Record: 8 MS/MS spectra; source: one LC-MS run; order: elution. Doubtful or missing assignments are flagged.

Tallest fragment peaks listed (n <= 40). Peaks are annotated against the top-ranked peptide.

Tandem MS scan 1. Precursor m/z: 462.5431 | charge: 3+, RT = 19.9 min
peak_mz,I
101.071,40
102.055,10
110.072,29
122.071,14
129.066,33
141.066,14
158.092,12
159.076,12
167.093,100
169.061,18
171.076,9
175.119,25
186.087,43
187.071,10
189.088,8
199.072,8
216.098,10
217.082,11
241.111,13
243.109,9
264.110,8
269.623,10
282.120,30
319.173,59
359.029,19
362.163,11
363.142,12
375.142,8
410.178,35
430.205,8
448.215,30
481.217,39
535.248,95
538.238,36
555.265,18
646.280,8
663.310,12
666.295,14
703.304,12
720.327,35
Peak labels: {"a1": 167.093, "y5": 535.248, "y3": 319.173, "internal GQ": 186.087, "immonium Q": 101.071, "b4": 481.217, "b5": 538.238, "b3": 410.178, "y7": 720.327, "internal AG": 129.066, "b2": 282.120, "y4": 448.215, "immonium H": 110.072, "y1": 175.119, "internal EG-18": 169.061, "b6": 666.295, "b4(2+)": 241.111, "y1-17": 158.092, "y6": 663.310, "y7-17": 703.304, "internal EG-28": 159.076, "b7(2+)": 362.163, "internal SE": 217.082, "b5(2+)": 269.623, "y4-17(2+)": 216.098, "internal EG": 187.071, "immonium E": 102.055, "internal GQG": 243.109, "y4-18": 430.205, "y6-17": 646.280, "internal SE-18": 199.072, "internal SE-28": 189.088, "b2-18": 264.110}
Candidate: (cam)-HSQAGQGQSEGSR - weak, 55% / H(cam)SQAGQGQSEGSR - very weak, 15%
Precursor neutral mass: 1384.607 Da

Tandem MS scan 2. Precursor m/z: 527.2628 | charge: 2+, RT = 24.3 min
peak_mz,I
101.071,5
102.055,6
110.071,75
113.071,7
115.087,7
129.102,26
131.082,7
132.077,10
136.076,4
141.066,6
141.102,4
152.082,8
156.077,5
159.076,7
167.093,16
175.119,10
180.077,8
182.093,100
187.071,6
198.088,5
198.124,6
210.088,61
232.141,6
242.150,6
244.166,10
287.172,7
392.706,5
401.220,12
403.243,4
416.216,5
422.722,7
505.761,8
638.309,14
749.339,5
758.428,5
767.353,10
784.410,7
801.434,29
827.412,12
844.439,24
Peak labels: {"immonium H": 110.071, "y1-18": 129.102, "y5": 638.309, "y2": 244.166, "y6": 767.353, "a1": 131.082, "b2": 287.172, "b1": 159.076, "immonium E": 102.055, "y6-18": 749.339, "b3": 416.216}
Candidate: (cam)-TKEPC(cam)HPK - weak, 45%
Precursor neutral mass: 1052.511 Da

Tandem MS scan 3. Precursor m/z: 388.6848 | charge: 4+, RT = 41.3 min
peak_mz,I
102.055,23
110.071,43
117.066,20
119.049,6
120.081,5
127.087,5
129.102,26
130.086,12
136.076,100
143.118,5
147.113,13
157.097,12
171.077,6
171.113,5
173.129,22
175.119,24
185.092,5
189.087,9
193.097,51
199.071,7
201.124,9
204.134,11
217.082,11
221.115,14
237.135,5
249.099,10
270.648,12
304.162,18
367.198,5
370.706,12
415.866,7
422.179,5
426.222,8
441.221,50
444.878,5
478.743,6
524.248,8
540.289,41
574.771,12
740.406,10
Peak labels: {"y3": 441.221, "immonium H": 110.071, "y4": 540.289, "y1": 175.119, "immonium E": 102.055, "a1": 117.066, "y2": 304.162, "y3(2+)": 221.115, "y4(2+)": 270.648, "y6(2+)": 370.706, "y6": 740.406, "y7-18(2+)": 426.222, "y8(2+)": 478.743}
Candidate: (cam)-SQHGESESIVHER - weak, 40% / SQH(cam)GESESIVHER - very weak, 25% / SQHGE(cam)SESIVHER - very weak, 5%
Precursor neutral mass: 1550.710 Da

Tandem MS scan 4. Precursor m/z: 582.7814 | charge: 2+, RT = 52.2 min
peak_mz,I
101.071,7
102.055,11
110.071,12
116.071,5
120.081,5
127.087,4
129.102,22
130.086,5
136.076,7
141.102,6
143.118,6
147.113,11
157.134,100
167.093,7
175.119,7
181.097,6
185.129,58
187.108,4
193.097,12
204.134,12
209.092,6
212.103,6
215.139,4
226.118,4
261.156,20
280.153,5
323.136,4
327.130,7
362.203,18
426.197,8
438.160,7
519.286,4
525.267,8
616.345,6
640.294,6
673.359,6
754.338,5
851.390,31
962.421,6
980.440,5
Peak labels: none made
Candidate: not identified
Precursor neutral mass: 1163.548 Da

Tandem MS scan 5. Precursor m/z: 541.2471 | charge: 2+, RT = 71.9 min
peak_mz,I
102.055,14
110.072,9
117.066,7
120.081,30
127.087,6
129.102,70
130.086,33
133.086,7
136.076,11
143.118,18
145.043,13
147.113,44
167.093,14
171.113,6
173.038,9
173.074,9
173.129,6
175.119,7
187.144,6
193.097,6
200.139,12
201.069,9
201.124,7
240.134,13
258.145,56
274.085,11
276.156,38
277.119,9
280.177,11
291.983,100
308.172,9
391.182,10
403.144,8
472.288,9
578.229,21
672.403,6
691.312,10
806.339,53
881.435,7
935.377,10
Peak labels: {"y1-18": 129.102, "y2-18": 258.145, "b7": 806.339, "y1": 147.113, "y2": 276.156, "y1-17": 130.086, "immonium F": 120.081, "b5": 578.229, "immonium E": 102.055, "b6": 691.312, "y3": 391.182, "b8": 935.377, "b2-18": 201.069}
Candidate: M(ox)ATFE(-h2o)IDEK - weak, 40% / M(ox)AT(-h2o)FEIDEK - very weak, 15%
Precursor neutral mass: 1080.480 Da

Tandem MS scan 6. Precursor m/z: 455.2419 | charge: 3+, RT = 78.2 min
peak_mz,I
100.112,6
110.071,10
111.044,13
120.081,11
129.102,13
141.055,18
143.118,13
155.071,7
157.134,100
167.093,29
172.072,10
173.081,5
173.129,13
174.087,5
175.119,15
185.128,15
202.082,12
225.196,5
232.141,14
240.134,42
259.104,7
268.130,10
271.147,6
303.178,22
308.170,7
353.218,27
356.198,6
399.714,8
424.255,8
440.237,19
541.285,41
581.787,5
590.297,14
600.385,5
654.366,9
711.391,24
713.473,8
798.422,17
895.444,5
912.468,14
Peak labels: none made
Candidate: no confident match
Precursor neutral mass: 1362.704 Da

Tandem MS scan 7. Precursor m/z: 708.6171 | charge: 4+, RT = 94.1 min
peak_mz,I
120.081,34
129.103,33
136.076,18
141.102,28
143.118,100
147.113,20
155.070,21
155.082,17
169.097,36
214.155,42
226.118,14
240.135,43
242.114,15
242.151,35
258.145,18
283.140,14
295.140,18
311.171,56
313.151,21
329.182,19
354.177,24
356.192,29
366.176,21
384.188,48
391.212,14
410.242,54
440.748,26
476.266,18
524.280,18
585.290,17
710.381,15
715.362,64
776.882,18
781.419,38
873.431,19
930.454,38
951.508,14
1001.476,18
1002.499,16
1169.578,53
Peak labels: {"a1": 143.118, "y7": 715.362, "b3-18": 311.171, "b4-18": 410.242, "y13": 1169.578, "internal PGSAA": 384.188, "internal AAP": 240.135, "a2": 214.155, "y10": 930.454, "b9": 781.419, "internal PA": 169.097, "b2": 242.151, "y1-18": 129.103, "internal PA-28": 141.102, "internal PAGGA": 354.177, "internal APGS": 313.151, "y1": 147.113, "y9": 873.431, "b3": 329.182, "y18(2+)": 776.882, "y2-18": 258.145, "y13(2+)": 585.290, "internal PG": 155.082, "b8": 710.381, "internal PGS": 242.114, "internal PAG": 226.118, "internal PAGG": 283.140}
Candidate: (cam)-LASVPAGGAVAVSAAPGSAAPAAGSAPAAAEEK - very weak, 35%
Precursor neutral mass: 2830.439 Da

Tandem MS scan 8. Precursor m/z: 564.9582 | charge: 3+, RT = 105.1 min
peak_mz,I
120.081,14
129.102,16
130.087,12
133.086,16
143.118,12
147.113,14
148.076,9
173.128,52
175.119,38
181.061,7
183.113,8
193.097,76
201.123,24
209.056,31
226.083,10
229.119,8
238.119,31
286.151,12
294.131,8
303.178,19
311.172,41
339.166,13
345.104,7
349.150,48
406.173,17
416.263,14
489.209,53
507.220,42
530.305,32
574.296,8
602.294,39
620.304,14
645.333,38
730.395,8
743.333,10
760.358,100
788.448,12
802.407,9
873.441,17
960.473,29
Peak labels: {"y6": 760.358, "a1": 193.097, "b4-18": 489.209, "internal LS-28": 173.128, "b2": 349.150, "b4": 507.220, "b5-18": 602.294, "y1": 175.119, "y5": 645.333, "y4": 530.305, "y8": 960.473, "internal LS": 201.123, "y2": 303.178, "y7": 873.441, "b3": 406.173, "b5": 620.304, "y3": 416.263, "y2-17": 286.151, "y6-17": 743.333, "b7-18": 802.407, "internal LS-18": 183.113, "internal ID": 229.119, "internal DDN": 345.104}
Candidate: (cam)-YQGTILSIDDNLQR - moderate, 75%
Precursor neutral mass: 1691.853 Da

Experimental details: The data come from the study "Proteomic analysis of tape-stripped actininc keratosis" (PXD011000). The sample material stems from Homo sapiens. Recorded for this sample: material: skin stratum corneum (tape strip); clinical group: normal skin. The proteins underwent trypsin digestion. The mass spectrometer used was Q Exactive, with HCD as the fragmentation method.